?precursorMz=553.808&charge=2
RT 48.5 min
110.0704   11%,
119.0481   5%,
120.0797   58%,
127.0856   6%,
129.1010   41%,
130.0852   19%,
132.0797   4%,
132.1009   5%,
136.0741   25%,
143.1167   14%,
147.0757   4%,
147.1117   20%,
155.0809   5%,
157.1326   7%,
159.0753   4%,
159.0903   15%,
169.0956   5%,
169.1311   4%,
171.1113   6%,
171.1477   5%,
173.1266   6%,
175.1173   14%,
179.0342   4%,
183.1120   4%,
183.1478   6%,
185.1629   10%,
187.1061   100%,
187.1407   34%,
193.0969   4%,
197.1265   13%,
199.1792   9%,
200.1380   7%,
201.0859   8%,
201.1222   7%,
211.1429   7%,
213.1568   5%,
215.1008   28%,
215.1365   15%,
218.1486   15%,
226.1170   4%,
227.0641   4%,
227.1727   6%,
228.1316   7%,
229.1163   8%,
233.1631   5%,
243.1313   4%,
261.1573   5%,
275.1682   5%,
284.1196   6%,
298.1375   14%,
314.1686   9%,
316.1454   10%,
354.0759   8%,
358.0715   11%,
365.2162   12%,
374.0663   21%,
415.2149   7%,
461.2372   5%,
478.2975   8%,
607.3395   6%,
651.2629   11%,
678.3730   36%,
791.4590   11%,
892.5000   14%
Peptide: DVTIAELFAK
ID confidence: secure
Other contenders: nothing close
Chemical formula: C51H83N11O16
Share of listed intensity explained: 64%
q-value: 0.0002
Peak labels:
m/z 120.08: Imm-F
m/z 129.10: y1-18
m/z 130.09: y1-17
m/z 147.11: y1
m/z 187.11: a2
m/z 187.14: internal TI-28
m/z 197.13: internal TI-18
m/z 200.14: y2-18
m/z 201.09: internal AE
m/z 201.12: y2-17
m/z 215.10: b2
m/z 215.14: internal TI
m/z 218.15: y2
m/z 233.16: internal LF-28
m/z 243.13: internal EL
m/z 261.16: internal LF
m/z 298.14: b3-18
m/z 314.17: internal IAE
m/z 316.15: b3
m/z 365.22: y3
m/z 415.21: internal TIAE
m/z 461.24: internal AELF
m/z 478.30: y4
m/z 607.34: y5
m/z 678.37: y6
m/z 791.46: y7
m/z 892.50: y8

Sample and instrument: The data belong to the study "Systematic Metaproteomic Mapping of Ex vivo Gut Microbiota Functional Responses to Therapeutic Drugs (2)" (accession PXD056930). Sample details: organism: human gut metagenome; material: feces (ex vivo cultured gut microbiota). The protein sample was treated with trypsin for digestion. Acquired on Orbitrap Exploris 480 with HCD.